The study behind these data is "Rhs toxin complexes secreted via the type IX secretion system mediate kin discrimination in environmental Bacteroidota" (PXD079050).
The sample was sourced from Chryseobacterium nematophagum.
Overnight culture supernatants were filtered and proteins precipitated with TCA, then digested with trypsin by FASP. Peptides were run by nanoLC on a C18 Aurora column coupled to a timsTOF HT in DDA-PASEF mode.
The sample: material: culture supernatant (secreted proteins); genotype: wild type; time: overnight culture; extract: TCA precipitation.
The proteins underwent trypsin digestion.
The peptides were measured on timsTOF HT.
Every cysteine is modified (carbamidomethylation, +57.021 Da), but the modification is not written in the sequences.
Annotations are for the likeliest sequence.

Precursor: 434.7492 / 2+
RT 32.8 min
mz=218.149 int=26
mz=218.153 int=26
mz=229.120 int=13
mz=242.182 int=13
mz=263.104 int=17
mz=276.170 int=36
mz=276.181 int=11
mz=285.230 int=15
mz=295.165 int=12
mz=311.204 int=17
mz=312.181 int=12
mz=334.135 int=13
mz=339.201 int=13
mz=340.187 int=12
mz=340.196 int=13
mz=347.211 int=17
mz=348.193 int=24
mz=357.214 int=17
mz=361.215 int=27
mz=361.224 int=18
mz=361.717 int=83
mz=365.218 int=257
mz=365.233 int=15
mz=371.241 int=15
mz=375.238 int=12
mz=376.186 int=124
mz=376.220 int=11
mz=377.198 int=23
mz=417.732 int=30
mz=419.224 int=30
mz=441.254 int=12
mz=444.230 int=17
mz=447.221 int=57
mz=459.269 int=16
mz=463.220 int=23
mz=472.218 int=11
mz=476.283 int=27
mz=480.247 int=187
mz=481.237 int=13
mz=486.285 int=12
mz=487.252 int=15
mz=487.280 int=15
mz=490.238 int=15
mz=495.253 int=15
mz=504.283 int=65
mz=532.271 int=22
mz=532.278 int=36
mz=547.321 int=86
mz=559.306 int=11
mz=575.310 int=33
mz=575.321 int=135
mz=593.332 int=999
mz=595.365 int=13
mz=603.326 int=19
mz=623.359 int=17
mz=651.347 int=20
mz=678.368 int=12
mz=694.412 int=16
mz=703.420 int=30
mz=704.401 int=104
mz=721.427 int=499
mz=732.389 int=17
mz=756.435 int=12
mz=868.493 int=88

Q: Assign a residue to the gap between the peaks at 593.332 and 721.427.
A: The observed gap, 128.095, agrees with the residue mass of lysine (K), 128.095.

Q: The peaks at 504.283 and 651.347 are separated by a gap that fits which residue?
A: The residue mass of phenylalanine (F) is 147.068, which matches the gap of 147.064.

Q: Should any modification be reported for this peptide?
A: No, nothing to report.

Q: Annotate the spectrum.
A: 218.149: y2; 229.120: int LD; 263.104: int DF; 276.170: b2; 348.193: y3-17; 357.214: int KLD; 361.215: y6^2; 365.218: y3; 371.241: b3-18; 376.186: int LDF; 447.221: int LDFA; 463.220: y4-17; 476.283: a4; 480.247: y4; 487.252: b4-17; 504.283: b4; 575.321: y5-18; 593.332: y5; 651.347: b5; 703.420: y6-18; 704.401: y6-17; 721.427: y6; 868.493: p

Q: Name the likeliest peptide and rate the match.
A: FKLDFAK
Estimated probability: 99%
Close rivals: n/a

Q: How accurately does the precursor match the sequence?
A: The computed m/z is 434.7500; the error is therefore -1.8 ppm.